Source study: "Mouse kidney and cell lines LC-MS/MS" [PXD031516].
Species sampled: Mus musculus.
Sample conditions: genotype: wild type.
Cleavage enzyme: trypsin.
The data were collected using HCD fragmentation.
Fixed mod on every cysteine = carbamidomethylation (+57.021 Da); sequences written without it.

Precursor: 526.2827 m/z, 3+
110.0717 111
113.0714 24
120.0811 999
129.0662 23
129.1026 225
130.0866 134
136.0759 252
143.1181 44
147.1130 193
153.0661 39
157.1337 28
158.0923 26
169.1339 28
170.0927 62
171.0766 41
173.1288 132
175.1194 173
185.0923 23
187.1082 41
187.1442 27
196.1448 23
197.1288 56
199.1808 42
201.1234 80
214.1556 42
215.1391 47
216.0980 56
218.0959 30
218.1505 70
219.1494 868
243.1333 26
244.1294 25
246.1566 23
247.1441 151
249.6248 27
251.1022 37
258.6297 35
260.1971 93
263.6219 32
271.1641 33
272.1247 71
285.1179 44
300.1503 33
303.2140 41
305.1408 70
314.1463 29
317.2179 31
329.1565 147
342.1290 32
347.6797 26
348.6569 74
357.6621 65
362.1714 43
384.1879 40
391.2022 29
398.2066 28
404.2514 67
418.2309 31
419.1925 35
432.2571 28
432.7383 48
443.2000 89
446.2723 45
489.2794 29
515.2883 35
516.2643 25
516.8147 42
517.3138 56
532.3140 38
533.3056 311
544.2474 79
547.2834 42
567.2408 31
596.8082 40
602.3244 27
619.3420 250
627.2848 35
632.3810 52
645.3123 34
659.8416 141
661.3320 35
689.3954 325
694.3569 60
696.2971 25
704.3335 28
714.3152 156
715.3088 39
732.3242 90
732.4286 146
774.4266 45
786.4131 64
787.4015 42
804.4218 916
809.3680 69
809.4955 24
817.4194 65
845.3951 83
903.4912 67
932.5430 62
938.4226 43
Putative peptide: RGN(deam)NTTSLLSQSVAK (0.85); or another sequence or form (0.15)
Modifications: deamidation on N3 | Precursor error: +2.9 ppm | Intensity explained: 23% | Backbone bonds with an ion: 12 of 14 | Protein match: Cytochrome b-c1 complex subunit 2, mitochondrial (Uqcrc2, Q9DB77) | Position in protein: 301-315 | Taxon: Mus musculus | Precursor neutral mass: 1575.826 Da | Order taken from the database: R1-N3
Peak assignments: {"y(1)-H2O": 129.10, "y(1)-NH3": 130.09, "y(1)": 147.11, "y(2)-NH3": 201.12, "y(2)": 218.15, "b(5)-H2O²⁺": 263.62, "b(6)-H2O²⁺": 314.15, "y(3)": 317.22, "b(3)": 329.16, "b(7)-H2O²⁺": 357.66, "y(4)": 404.25, "b(4)": 443.20, "y(5)-NH3": 515.29, "y(5)": 532.31, "b(5)": 544.25, "y(6)": 619.34, "b(6)-H2O": 627.28, "a(7)": 704.33, "b(7)-H2O": 714.32, "b(7)-NH3": 715.31, "b(7)": 732.32, "y(7)": 732.43, "y(9)": 932.54}